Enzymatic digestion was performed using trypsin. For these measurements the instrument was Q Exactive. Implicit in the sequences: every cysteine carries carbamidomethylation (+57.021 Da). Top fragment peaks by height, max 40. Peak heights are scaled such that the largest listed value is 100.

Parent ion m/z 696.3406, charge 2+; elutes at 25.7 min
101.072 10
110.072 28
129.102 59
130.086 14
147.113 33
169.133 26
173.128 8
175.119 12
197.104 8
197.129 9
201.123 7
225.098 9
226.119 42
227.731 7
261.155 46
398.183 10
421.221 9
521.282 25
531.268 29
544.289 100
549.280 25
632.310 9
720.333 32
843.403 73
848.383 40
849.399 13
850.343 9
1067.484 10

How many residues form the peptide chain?
13 residues.

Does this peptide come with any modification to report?
None to report.

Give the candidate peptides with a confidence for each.
GAPVSHPSDPWNK (0.99)

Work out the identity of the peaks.
y1 (147.113) | y2 (261.155) | y4 (544.289) | y7 (843.403) | y9 (1067.484) | y11(2+) (632.310) | b3 (226.119) | b6 (549.280) | b9 (848.383) | y1-18 (129.102) | y1-17 (130.086) | b6-18 (531.268) | a2 (101.072) | a6 (521.282) | int PV-28 (169.133) | int SH-28 (197.104) | int PV (197.129) | int SH (225.098) | int PWN (398.183) | int PVSH (421.221) | immonium H (110.072)